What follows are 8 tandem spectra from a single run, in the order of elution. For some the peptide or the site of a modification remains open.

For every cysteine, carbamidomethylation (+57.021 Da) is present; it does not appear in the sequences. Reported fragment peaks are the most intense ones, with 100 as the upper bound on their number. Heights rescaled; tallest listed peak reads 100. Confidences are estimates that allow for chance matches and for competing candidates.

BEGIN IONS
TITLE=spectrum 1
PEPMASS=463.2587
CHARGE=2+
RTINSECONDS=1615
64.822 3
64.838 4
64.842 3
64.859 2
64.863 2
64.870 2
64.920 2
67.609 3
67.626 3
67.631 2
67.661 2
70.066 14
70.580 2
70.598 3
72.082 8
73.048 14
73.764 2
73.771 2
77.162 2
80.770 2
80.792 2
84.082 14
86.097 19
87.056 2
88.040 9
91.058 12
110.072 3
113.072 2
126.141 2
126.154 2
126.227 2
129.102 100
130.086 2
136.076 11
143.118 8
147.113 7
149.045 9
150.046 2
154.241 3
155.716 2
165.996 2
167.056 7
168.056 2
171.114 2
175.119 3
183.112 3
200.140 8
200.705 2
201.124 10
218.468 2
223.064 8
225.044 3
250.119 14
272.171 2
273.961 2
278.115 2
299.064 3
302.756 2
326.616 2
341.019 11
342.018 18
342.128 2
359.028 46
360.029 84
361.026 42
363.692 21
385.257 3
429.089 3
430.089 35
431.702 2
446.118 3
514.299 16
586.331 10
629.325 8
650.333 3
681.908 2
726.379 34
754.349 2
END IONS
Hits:
1. AKPDELPR, near certain
Share of listed intensity explained: 22%
Assignments:
175.119 → y1
272.171 → y2
385.257 → y3
514.299 → y4
629.325 → y5
726.379 → y6
363.692 → y6++
200.140 → b2
183.112 → b2-NH3
70.066 → immonium P
84.082 → immonium K-NH3
86.097 → immonium L/I
88.040 → immonium D

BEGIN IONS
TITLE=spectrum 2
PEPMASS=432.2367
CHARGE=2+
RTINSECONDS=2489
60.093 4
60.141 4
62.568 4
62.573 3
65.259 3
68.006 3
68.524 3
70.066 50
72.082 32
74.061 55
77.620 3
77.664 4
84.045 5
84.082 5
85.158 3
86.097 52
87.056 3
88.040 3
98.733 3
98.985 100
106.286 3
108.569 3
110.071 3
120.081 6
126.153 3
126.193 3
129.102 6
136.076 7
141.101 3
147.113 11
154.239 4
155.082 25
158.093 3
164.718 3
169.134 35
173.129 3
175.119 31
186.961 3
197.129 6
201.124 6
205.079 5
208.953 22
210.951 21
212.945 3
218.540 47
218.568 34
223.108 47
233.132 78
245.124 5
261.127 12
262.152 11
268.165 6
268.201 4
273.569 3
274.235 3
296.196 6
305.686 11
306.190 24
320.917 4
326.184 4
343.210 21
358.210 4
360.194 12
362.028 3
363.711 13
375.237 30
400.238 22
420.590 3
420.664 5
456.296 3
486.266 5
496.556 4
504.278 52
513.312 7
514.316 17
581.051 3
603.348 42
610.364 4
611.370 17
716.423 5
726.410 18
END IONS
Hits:
1. M(ox)LVELSR, near certain
Share of listed intensity explained: 36%
Assignments:
175.119 → y1
262.152 → y2
375.237 → y3
504.278 → y4
603.348 → y5
261.127 → b2
360.194 → b3
158.093 → y1-NH3
245.124 → y2-NH3
358.210 → y3-NH3
486.266 → y4-H2O
197.129 → b2-CH4SO
296.196 → b3-CH4SO
233.132 → a2
400.238 → precursor-CH4SO++
72.082 → immonium V
84.045 → immonium E-H2O
86.097 → immonium L/I
Probably mixed in: SYPGIPAR, 2+, precursor 430.73. Ions: y3 343.210, y4 456.296, y5 513.312, y6 610.364

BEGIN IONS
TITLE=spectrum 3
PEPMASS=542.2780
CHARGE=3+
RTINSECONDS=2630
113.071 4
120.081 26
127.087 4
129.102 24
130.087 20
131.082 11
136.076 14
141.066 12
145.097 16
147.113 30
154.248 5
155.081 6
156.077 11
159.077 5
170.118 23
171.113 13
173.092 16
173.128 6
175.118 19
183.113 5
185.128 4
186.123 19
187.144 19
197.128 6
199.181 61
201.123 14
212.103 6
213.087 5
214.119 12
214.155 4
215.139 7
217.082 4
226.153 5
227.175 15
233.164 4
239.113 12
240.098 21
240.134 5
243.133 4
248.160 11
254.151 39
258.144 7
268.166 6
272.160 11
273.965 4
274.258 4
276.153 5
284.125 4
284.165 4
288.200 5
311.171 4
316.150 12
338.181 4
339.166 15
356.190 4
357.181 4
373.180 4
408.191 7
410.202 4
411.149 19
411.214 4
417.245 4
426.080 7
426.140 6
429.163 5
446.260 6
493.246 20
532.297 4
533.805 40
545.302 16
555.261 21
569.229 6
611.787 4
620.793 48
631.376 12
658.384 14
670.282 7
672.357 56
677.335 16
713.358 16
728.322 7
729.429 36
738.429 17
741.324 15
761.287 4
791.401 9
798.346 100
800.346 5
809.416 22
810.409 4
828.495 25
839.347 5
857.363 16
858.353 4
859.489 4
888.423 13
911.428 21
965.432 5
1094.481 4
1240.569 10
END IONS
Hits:
1. GTIISDTQHPEGLEK, near certain
Share of listed intensity explained: 27%
Assignments:
147.113 → y1
276.153 → y2
446.260 → y4
672.357 → y6
809.416 → y7
1240.569 → y11
620.793 → y11++
677.335 → y12++
159.077 → b2
272.160 → b3
129.102 → y1-H2O
130.087 → y1-NH3
258.144 → y2-H2O
791.401 → y7-H2O
611.787 → y11-H2O++
141.066 → b2-H2O
254.151 → b3-H2O
131.082 → a2
284.125 → int(PEG)
316.150 → int(ISD)

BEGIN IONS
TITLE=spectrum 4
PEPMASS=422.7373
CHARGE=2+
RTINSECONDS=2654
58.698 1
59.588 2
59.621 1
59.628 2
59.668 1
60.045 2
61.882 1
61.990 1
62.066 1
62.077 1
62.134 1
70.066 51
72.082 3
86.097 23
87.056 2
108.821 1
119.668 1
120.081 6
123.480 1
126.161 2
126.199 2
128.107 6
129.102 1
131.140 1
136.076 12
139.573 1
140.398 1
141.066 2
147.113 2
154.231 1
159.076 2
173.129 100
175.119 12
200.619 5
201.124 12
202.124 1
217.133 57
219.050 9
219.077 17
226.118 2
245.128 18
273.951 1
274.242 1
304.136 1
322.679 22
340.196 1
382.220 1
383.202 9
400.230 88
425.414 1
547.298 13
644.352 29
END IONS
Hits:
1. SIPFPQR, very likely
Share of listed intensity explained: 83%
Assignments:
175.119 → y1
400.230 → y3
547.298 → y4
644.352 → y5
322.679 → y5++
201.124 → b2
382.220 → y3-H2O
383.202 → y3-NH3
60.045 → a1
173.129 → a2
217.133 → int(PF-CO)
226.118 → int(PQ)
245.128 → int(PF)
70.066 → immonium P
86.097 → immonium L/I
120.081 → immonium F

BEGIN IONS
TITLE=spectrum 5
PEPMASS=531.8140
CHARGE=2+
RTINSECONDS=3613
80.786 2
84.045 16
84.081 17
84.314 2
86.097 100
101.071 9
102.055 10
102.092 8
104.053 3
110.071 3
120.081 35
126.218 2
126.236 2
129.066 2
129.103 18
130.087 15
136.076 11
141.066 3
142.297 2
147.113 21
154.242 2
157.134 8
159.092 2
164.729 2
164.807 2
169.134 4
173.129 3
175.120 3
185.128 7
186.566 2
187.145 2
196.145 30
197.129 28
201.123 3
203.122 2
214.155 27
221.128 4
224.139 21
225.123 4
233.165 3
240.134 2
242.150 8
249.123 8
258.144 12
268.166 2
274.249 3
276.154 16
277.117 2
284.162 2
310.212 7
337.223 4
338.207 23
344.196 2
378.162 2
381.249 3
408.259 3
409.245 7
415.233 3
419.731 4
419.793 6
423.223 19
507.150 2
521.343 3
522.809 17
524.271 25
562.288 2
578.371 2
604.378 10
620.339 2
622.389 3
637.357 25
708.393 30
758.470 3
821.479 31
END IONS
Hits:
1. QLLALTFEK, near certain
Share of listed intensity explained: 75%
Assignments:
147.113 → y1
276.154 → y2
423.223 → y3
524.271 → y4
637.357 → y5
708.393 → y6
821.479 → y7
242.150 → b2
129.103 → y1-H2O
130.087 → y1-NH3
258.144 → y2-H2O
224.139 → b2-H2O
225.123 → b2-NH3
337.223 → b3-H2O
338.207 → b3-NH3
408.259 → b4-H2O
409.245 → b4-NH3
521.343 → b5-H2O
622.389 → b6-H2O
101.071 → a1
214.155 → a2
522.809 → precursor-H2O++
157.134 → int(LA-CO)
185.128 → int(LA)
221.128 → int(TF-CO)
249.123 → int(TF)
277.117 → int(FE)
84.045 → immonium E-H2O
84.081 → immonium K-NH3
86.097 → immonium L/I
102.055 → immonium E
120.081 → immonium F

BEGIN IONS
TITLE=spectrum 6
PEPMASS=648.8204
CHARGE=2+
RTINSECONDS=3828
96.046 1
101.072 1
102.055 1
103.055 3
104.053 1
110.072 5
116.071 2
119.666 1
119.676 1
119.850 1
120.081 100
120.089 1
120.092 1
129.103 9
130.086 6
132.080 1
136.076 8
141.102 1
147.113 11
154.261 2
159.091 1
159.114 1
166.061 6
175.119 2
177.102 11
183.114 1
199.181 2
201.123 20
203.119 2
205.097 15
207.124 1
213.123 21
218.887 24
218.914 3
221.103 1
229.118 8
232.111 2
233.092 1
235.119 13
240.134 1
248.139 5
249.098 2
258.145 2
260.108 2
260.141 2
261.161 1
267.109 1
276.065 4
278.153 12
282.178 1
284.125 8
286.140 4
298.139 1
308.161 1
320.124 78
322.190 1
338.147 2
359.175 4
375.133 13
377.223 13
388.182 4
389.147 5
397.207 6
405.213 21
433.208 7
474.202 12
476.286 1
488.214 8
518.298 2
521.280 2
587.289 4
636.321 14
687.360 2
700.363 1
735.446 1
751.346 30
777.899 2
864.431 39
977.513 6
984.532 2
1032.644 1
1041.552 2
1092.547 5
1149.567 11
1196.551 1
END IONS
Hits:
1. FGDIIDCVVMK, near certain
Share of listed intensity explained: 74%
Assignments:
147.113 → y1
278.153 → y2
377.223 → y3
476.286 → y4
636.321 → y5
751.346 → y6
864.431 → y7
977.513 → y8
1092.547 → y9
1149.567 → y10
205.097 → b2
320.124 → b3
433.208 → b4
129.103 → y1-H2O
130.086 → y1-NH3
260.141 → y2-H2O
177.102 → a2
405.213 → a4
201.123 → int(DI-CO)
229.118 → int(DI)
232.111 → int(CV-CO)
260.108 → int(CV)
276.065 → int(DC)
286.140 → int(GDI)
359.175 → int(CVV)
375.133 → int(DCV)
389.147 → int(IDC)
474.202 → int(DCVV)
488.214 → int(IDCV)
104.053 → immonium M
120.081 → immonium F

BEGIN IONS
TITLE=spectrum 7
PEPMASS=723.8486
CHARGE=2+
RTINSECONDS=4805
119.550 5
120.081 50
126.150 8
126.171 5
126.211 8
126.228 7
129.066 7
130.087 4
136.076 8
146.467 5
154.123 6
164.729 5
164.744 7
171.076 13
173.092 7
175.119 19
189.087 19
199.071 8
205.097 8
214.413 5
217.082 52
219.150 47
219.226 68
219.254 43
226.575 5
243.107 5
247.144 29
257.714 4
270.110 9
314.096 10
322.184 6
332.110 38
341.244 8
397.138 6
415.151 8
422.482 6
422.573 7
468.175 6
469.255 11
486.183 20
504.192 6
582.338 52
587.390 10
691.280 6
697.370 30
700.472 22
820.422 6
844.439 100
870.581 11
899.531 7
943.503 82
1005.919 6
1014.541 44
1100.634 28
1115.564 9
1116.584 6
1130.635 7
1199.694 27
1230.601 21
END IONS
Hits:
1. TDDTAVFDLFFR, near certain
Share of listed intensity explained: 62%
Assignments:
175.119 → y1
322.184 → y2
469.255 → y3
582.338 → y4
697.370 → y5
844.439 → y6
943.503 → y7
1014.541 → y8
1230.601 → y10
217.082 → b2
332.110 → b3
504.192 → b5
199.071 → b2-H2O
314.096 → b3-H2O
415.151 → b4-H2O
486.183 → b5-H2O
189.087 → a2
173.092 → int(TA)
219.150 → int(VF-CO)
247.144 → int(VF)
120.081 → immonium F

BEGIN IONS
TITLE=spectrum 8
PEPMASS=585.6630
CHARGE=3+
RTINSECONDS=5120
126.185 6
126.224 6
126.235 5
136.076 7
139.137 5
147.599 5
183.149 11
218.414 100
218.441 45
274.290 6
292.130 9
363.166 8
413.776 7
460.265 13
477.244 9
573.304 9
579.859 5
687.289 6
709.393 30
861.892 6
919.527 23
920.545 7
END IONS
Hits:
1. ISFEVFLPIYQAISK, toss-up
Assignments:
709.393 → y6
919.527 → y8
460.265 → y8++
477.244 → b4
363.166 → int(YQA)
573.304 → int(PIYQA)
136.076 → immonium Y

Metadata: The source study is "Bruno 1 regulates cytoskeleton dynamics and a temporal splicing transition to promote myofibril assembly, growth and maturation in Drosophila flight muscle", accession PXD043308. The biological material was derived from Drosophila melanogaster. Recorded for this sample: material: flight muscle. The digest was prepared with trypsin. Acquired on Q Exactive HF with HCD.